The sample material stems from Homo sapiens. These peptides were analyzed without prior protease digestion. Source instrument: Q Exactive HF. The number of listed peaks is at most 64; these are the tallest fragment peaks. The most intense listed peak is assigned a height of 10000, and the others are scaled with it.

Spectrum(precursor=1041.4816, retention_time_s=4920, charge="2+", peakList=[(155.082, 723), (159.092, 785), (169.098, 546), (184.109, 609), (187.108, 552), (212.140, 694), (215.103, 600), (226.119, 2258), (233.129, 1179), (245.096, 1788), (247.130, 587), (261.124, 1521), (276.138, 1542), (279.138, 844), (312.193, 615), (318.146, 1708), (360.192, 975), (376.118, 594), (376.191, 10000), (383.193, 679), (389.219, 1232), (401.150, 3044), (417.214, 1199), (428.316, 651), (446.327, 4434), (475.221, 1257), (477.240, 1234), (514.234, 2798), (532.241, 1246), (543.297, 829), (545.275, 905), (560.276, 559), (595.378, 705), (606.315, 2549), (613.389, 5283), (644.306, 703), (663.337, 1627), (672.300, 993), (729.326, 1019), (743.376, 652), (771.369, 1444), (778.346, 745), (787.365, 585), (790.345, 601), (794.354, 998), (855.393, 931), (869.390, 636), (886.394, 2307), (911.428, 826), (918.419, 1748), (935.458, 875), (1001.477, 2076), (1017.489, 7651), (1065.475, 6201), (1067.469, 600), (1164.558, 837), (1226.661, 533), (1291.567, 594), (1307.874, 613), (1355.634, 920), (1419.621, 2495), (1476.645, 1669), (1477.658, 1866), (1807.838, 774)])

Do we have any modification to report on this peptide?
Yes, the peptide is modified: oxidation on M1.

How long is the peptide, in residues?
19 residues.

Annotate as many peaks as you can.
y2 +DL: 247.130
y5 +PYV: 606.315
y6 +G: 663.337
y10: 1017.489
y11 +F: 1164.558
b2 +M[Oxidation]K: 276.138
b5 +PAV: 543.297
b7 +DE: 787.365
b9 +MF: 1065.475
b11 +PE: 1291.567
b13 +GA: 1419.621
b14 +G: 1476.645
b2-CH4SO: 212.140
b9-CH4SO: 1001.477
b13-CH4SO: 1355.634
b15-H2O++: 778.346
int(AGP): 226.119
int(GPY): 318.146
int(PYV): 360.192
int(DEM): 376.118
int(PAVD): 383.193
int(GPYV): 417.214
int(PYVD): 475.221
b14 13C: 1477.658

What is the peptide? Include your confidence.
  M[Oxidation]KPAVDEMFPEGAGPYVDL, very strong